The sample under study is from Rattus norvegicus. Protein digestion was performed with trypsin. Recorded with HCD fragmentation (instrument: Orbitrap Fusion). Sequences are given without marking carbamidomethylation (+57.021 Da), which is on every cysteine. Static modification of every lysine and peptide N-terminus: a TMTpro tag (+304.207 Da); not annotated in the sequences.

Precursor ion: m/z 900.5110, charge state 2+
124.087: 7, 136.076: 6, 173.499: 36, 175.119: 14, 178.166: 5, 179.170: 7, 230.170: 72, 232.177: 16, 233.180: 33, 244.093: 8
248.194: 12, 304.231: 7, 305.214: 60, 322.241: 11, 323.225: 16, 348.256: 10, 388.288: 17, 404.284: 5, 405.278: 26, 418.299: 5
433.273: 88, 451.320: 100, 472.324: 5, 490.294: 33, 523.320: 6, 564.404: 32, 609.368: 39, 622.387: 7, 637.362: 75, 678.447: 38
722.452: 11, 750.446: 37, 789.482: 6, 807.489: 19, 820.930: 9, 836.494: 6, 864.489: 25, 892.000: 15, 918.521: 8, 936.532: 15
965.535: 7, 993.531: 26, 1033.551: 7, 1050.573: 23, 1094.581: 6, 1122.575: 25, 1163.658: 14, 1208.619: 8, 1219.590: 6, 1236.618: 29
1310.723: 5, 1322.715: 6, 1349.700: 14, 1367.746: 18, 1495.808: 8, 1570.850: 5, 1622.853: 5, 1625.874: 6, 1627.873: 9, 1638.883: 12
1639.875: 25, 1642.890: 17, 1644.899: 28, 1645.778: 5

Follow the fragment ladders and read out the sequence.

The uncharged mass of the precursor at m/z 900.5110 (2+) is 1799.007 Da.

The y-ion series, read from the C-terminus, with a start of 19.018 (water plus a proton):
y1 451.320: +432.302 = K(+304.21)
y2 564.404: +113.084 = L/I
y3 678.447: +114.043 = N
y4 807.489: +129.042 = E
y5 936.532: +129.043 = E
y6 1050.573: +114.041 = N
y7 1163.658: +113.085 = L/I
y8 1310.723: +147.065 = F
y9 1367.746: +57.023 = G
From the last y ion to the intact peptide (MH+): 432.27 = Q with the terminal +304.21

Reading from the N-terminal end, the b series starts at a proton (1.007):
b1 433.273: +432.266 = Q with the terminal +304.21
b2 490.294: +57.021 = G
b3 637.362: +147.068 = F
b4 750.446: +113.084 = L/I
b5 864.489: +114.043 = N
b6 993.531: +129.042 = E
b7 1122.575: +129.044 = E
b8 1236.618: +114.043 = N
b9 1349.700: +113.082 = L/I
From the final b ion to the whole peptide (MH+ minus water): 432.30 = K(+304.21)

The peptide that matches is QGFLNEENLK, with a calculated mass of 1799.007 Da. These steps cannot tell L from I.

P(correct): 0.99
Peak labels: 244.09: NE internal, 305.21: tag ion, 405.28: a1, 433.27: b1, 451.32: y1, 490.29: b2, 564.40: y2, 609.37: a3, 637.36: b3, 678.45: y3, 722.45: a4, 750.45: b4, 789.48: y4-H2O, 807.49: y4, 836.49: a5, 864.49: b5, 892.00: p-NH3 2+, 918.52: y5-H2O, 936.53: y5, 965.54: a6, 993.53: b6, 1033.55: y6-NH3, 1050.57: y6, 1094.58: a7, 1122.58: b7, 1163.66: y7, 1208.62: a8, 1219.59: b8-NH3, 1236.62: b8, 1310.72: y8, 1349.70: b9, 1367.75: y9